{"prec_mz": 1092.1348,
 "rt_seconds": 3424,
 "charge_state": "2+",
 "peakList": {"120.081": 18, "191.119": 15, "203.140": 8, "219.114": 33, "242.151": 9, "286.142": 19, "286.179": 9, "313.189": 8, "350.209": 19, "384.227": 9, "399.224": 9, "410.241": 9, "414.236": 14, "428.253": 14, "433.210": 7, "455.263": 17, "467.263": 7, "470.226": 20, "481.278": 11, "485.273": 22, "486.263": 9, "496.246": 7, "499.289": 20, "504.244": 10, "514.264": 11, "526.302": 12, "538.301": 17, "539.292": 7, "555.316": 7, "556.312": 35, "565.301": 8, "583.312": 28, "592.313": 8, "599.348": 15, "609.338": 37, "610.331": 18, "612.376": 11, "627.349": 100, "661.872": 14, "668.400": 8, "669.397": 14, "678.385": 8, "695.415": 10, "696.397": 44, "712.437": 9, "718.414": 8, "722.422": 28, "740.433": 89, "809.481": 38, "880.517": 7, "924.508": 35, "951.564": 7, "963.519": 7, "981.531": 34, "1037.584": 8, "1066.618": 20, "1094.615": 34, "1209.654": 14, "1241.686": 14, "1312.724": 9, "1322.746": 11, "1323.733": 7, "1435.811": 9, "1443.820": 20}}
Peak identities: 203.140 is y2, 350.209 is y3, 1443.820 is y14, 286.179 is b3, 414.236 is b4, 485.273 is b5, 556.312 is b6, 627.349 is b7, 740.433 is b8, 1094.615 is b12, 1209.654 is b13, 1322.746 is b14, 1435.811 is b15, 467.263 is b5-H2O, 538.301 is b6-H2O, 609.338 is b7-H2O, 722.422 is b8-H2O, 712.437 is a8, 191.119 is FA-CO internal, 219.114 is FA internal, 242.151 is IQ internal, 286.142 is IDG internal, 313.189 is AIQ internal, 384.227 is AIQA internal, 399.224 is LIDG internal, 433.210 is DGIF internal, 470.226 is PLGSD internal, 583.312 is PLGSDI internal, 120.081 is Imm-F
Putative peptide: TAIQAAALPLGSDILIDGIFAL (90%)
Chemical formula: C101H167N23O30; Precursor mass error: +13.8 ppm; Matched intensity: 58%; Protein match: Endoribonuclease, L-PSP family (DVU_0620, Q72EF8); Residues: 106-127; Neutral mass: 2182.255 Da; Stretches of unproven order: T1-I3, P9-S12, I16-I19, A21-L22

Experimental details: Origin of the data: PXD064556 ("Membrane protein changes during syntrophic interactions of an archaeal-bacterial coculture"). The study's record names Nitratidesulfovibrio vulgaris str. Hildenborough and Methanococcus maripaludis S2. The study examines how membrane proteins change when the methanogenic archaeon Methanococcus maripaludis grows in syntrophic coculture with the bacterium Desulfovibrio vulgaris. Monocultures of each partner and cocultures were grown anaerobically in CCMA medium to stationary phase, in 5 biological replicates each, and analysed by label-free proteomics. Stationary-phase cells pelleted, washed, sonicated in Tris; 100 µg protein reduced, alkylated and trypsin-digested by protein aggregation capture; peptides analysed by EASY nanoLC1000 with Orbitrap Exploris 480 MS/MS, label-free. The sample: material: whole cells; medium: CCMA medium, anaerobic, 37 °C; time: stationary phase. The digest was prepared with trypsin. MS instrument: Orbitrap Exploris 480 | fragmentation: HCD.